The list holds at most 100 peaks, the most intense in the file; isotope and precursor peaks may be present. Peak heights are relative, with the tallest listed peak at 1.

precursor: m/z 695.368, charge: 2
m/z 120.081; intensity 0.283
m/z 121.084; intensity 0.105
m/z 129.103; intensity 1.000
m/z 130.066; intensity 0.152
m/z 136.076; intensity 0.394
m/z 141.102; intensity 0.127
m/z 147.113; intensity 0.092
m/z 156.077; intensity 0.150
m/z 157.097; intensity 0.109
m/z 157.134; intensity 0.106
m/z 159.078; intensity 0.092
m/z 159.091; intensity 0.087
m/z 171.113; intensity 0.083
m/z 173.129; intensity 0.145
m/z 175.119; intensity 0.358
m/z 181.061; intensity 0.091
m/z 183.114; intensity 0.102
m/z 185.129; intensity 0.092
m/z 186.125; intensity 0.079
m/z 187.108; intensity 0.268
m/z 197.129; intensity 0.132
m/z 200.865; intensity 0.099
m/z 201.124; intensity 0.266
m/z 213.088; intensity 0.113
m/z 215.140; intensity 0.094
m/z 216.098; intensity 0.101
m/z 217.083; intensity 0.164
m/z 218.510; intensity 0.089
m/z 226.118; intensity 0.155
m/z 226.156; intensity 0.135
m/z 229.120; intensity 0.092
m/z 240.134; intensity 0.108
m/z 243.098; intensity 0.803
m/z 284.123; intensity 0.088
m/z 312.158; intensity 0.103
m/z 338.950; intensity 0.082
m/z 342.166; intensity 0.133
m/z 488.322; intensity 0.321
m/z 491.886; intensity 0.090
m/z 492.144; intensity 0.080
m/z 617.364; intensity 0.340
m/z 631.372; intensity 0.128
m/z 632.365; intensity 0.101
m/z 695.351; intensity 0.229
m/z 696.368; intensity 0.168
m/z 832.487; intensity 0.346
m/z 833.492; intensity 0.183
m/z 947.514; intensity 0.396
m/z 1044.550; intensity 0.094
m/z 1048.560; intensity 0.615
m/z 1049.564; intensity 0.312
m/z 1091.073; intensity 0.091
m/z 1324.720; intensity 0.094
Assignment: (+42.01)-AEVTDSKELSLR
Match probability: 0.99
Alternatives: none in contention
Molecular formula: C58H100N16O23
Monoisotopic mass: 1388.7147 Da
Bond coverage: 7 of 11
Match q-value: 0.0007
Neutral mass: 1388.721 Da
Peaks accounted for:
175.119  y1
488.322  y4
617.364  y5
832.487  y7
947.514  y8
1048.560  y9
243.098  b2
342.166  b3
833.492  y7 iso1
1049.564  y9 iso1

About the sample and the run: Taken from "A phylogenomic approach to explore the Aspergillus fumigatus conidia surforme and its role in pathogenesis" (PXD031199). Recorded for this sample: material: conidial surface peptides (trypsin shaving); medium: potato dextrose agar. Peptides were produced with trypsin as the protease. The instrument in this experiment was Q Exactive HF.